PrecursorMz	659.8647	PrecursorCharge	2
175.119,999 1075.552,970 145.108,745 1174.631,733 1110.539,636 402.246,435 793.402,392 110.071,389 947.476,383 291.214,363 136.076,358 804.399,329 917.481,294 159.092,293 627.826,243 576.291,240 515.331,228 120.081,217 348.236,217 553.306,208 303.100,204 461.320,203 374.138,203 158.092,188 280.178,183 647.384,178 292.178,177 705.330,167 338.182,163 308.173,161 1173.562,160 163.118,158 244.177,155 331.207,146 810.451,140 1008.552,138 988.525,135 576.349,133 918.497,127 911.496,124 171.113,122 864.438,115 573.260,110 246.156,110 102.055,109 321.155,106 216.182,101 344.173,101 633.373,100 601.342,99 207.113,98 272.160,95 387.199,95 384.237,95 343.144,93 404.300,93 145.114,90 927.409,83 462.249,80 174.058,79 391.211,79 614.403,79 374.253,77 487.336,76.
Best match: (itraq4)-VSAIVEQSWR - 0.99
PTMs: an iTRAQ 4-plex tag on the N-terminus; Molecular formula: C56[13C]3H95N16[15N]O17; Precursor error: -1.1 ppm; Bond coverage: 7 of 9; From protein: Ubiquitin-conjugating enzyme E2 A (Ube2a, Q9Z255); Position in protein: 141-150; Taxon: Mus musculus; Neutral mass: 1317.715 Da; Stretches of unproven order: Q7-W9
Peak annotations: 175.119 is y1 | 1075.552 is y9 | 145.108 is cleaved tag | 402.246 is b3 | 804.399 is y6 | 917.481 is y7 | 159.092 is immonium W | 576.291 is y4 | 515.331 is b4 | 158.092 is y1-NH3 | 705.330 is y5 | 244.177 is b1 | 331.207 is b2 | 988.525 is y8 | 102.055 is immonium E | 216.182 is a1 | 344.173 is y2-NH3 | 272.160 is internal-SAI | 384.237 is b3-H2O | 614.403 is b5 | 374.253 is a3 | 487.336 is a4

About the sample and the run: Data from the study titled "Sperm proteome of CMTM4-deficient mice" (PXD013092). Species of origin: Mus musculus. Sample conditions: material: sperm; itraq mix: Cmtm4 knockout and wild type. Digest: trypsin. Measurements were performed with Q Exactive as the instrument.